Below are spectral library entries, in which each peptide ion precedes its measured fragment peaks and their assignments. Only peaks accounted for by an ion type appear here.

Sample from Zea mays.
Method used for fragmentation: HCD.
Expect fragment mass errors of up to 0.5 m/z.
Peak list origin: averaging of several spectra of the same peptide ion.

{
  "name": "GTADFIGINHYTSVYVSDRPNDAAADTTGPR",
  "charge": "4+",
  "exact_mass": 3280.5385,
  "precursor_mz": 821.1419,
  "peakList": {"136.1": [273, "immonium Y"],"141.2": [273, "b2-H2O"],"159.1": [289, "b2"],"175.2": [237, "y1"],"212.2": [234, "b3-H2O"],"531.4": [509, "y5"],"671.6": [428, "y13++"],"772.7": [663, "y15++"],"798.8": [358, "y22+++"],"836.7": [239, "y23+++"],"859.6": [427, "y9"],"903.7": [964, "y17++"],"953.3": [294, "y18++"],"974.7": [225, "y10"],"996.8": [599, "y19++"],"1042.2": [719, "y29+++"],"1047.3": [999, "y20++"],"1128.9": [859, "y21++"],"1254.4": [376, "y23++"]}
}
Probability correct: 0.99

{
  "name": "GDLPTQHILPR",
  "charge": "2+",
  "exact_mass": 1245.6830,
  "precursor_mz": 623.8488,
  "peakList": {"173.1": [62, "b2"],"175.1": [160, "y1"],"255.2": [72, "y2-NH3"],"272.2": [362, "y2"],"286.2": [59, "b3"],"318.3": [65, "y5++"],"385.3": [327, "y3"],"386.3": [52, "y3 M+1"],"432.9": [144, "y7++"],"472.5": [124, "y8-H2O++"],"481.5": [999, "y8++"],"498.4": [271, "y4"],"499.4": [63, "y4 M+1"],"529.0": [52, "y9-H2O++"],"538.0": [468, "y9++"],"635.5": [493, "y5"],"636.5": [115, "y5 M+1"],"749.5": [80, "b7"],"763.5": [205, "y6"],"764.6": [64, "y6 M+1"],"862.5": [70, "b8"],"864.6": [317, "y7"],"865.6": [110, "y7 M+1"],"961.6": [773, "y8"],"962.6": [281, "y8 M+1"]}
}
Probability correct: 0.99